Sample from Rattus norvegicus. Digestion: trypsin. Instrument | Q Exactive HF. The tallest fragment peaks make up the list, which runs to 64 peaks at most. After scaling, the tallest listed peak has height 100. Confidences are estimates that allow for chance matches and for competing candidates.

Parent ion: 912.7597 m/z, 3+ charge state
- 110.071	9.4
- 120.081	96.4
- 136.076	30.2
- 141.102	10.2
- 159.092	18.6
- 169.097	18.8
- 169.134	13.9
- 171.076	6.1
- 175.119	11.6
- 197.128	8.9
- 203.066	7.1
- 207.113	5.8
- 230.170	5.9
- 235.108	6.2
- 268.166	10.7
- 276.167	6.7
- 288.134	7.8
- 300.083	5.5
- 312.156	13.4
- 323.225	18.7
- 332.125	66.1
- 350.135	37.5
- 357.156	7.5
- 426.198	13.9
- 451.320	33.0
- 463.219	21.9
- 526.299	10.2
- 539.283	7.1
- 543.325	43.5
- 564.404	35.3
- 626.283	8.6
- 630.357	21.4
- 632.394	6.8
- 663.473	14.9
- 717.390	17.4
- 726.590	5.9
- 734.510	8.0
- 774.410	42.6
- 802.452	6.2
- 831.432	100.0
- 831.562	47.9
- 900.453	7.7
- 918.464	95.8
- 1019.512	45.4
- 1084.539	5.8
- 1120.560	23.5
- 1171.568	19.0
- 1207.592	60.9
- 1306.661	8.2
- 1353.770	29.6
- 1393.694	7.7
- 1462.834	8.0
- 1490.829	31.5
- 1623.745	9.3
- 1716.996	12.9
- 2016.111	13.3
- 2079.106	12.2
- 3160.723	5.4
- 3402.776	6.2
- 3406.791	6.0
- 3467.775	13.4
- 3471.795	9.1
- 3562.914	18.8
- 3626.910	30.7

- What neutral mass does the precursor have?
  Computed: 2735.257 Da. Method: (m/z − 1.00728) × 3.

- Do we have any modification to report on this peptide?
  No, there is none to report.

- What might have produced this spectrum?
  DSFLYSTWLDDSVSTTSGGSSPGLTR, probability 0.99

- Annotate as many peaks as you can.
  120.081 (immonium F), 136.076 (immonium Y), 159.092 (immonium W), 175.119 (y1), 203.066 (b2), 207.113 (internal-SF-28), 235.108 (internal-SF), 268.166 (internal-PGL), 276.167 (y2), 288.134 (internal-TW), 332.125 (b3-18), 350.135 (b3), 463.219 (b4), 526.299 (y5-17), 543.325 (y5), 626.283 (b5), 630.357 (y6), 717.390 (y7), 774.410 (y8), 831.432 (y9), 900.453 (y10-18), 918.464 (y10), 1019.512 (y11), 1120.560 (y12), 1207.592 (y13), 1306.661 (y14), 1393.694 (y15), 1623.745 (y17)

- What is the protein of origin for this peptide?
  Rap1 GTPase-activating protein (Rap1gap, A0A8I5ZN32), residues 695 to 720.

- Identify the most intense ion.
  Peak m/z 831.432 -> y9: the last 9 residues (GGSSPGLTR), charge 1+.

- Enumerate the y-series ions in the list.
  y1, y2, y5, y6, y7, y8, y9, y10, y11, y12, y13, y14, y15 and y17.

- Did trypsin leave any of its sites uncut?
  Missed cleavages: none.